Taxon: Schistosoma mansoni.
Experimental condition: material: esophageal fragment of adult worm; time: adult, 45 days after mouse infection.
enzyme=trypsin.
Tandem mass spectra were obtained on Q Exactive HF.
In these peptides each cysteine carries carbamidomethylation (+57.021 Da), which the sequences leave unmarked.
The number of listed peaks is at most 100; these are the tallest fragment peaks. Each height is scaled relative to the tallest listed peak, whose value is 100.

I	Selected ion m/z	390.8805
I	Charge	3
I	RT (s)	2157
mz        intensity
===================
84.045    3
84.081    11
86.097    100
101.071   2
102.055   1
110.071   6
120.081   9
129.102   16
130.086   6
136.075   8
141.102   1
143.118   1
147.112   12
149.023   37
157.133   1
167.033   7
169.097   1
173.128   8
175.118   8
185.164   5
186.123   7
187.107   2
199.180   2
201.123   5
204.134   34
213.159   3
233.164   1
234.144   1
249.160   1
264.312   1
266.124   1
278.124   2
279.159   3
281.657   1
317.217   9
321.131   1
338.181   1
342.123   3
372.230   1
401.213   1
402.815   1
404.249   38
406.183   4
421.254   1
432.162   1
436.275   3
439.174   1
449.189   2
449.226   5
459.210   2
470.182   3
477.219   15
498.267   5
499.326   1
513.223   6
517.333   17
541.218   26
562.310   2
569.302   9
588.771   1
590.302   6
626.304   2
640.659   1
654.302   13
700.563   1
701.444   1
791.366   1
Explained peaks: 147.112 -> y1 +K, 204.134 -> y2 +G, 317.217 -> y3 +L, 404.249 -> y4 +S, 517.333 -> y5 +I, 342.123 -> b3 +M[Oxidation]GH, 470.182 -> b5 +AG, 541.218 -> b6 +A, 654.302 -> b7 +I, 129.102 -> y1-H2O, 130.086 -> y1-NH3, 186.123 -> y2-H2O, 187.107 -> y2-NH3, 499.326 -> y5-H2O, 278.124 -> b3-CH4SO, 406.183 -> b5-CH4SO, 477.219 -> b6-CH4SO, 590.302 -> b7-CH4SO, 513.223 -> a6, 626.304 -> a7, 173.128 -> int. IS-CO, 201.123 -> int. IS, 266.124 -> int. GHA, 84.081 -> Imm-K-NH3, 86.097 -> Imm-L/I, 110.071 -> Imm-H
Peptide call: M[Oxidation]GHAGAIISLGK
Match confidence: high, 99%
Other candidates: none
PTMs: oxidation on M1
Chemical formula: C50H87N15O15S
Precursor mass error: -2.6 ppm
Backbone bonds with an ion: 8 of 11
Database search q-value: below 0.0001
Protein's organism: Schistosoma mansoni
Precursor neutral mass: 1169.620 Da
Stretches of unproven order: M1-H3, A4-G5